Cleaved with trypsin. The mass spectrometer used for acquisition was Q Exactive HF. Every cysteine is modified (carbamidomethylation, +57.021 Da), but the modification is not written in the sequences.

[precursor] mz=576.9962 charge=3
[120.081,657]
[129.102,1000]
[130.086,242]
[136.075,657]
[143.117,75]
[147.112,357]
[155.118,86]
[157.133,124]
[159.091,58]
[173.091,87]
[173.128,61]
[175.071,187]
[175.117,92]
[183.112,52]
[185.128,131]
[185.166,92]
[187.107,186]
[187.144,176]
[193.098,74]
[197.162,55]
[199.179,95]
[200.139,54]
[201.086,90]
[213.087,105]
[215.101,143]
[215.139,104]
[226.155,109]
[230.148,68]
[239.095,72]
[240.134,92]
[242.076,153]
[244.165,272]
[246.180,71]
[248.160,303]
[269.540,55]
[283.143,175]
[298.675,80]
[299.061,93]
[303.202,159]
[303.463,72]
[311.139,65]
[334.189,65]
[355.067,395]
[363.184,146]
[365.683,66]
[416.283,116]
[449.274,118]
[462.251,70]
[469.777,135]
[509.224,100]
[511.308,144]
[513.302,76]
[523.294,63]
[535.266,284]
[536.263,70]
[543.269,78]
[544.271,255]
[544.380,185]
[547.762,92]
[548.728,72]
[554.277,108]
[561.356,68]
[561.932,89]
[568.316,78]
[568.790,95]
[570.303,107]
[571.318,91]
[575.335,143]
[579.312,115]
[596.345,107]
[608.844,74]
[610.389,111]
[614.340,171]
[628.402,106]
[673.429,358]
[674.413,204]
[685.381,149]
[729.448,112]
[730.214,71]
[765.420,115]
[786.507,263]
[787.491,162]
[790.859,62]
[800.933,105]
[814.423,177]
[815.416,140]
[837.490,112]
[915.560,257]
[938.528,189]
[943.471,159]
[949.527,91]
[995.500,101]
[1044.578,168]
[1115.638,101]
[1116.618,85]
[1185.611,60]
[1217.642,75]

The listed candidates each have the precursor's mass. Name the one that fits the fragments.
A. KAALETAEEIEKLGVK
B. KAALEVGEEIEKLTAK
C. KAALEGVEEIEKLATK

(A)
Series b and y, matched ions: 20 for A, 6 for B and 7 for C.

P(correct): 99%
Identified fragments: {"147.11": "y1", "246.18": "y2", "303.20": "y3", "416.28": "y4", "544.38": "y5", "673.43": "y6", "786.51": "y7", "915.56": "y8", "1044.58": "y9", "1115.64": "y10", "608.84": "y11++", "765.42": "y14++", "800.93": "y15++", "200.14": "b2", "513.30": "b5", "614.34": "b6", "685.38": "b7", "814.42": "b8", "943.47": "b9", "1185.61": "b11", "129.10": "y1-H2O", "130.09": "y1-NH3", "449.27": "y8-H2O++", "183.11": "b2-NH3", "596.35": "b6-H2O", "298.68": "b6-H2O++", "334.19": "b7-H2O++", "571.32": "precursor-NH3+++"}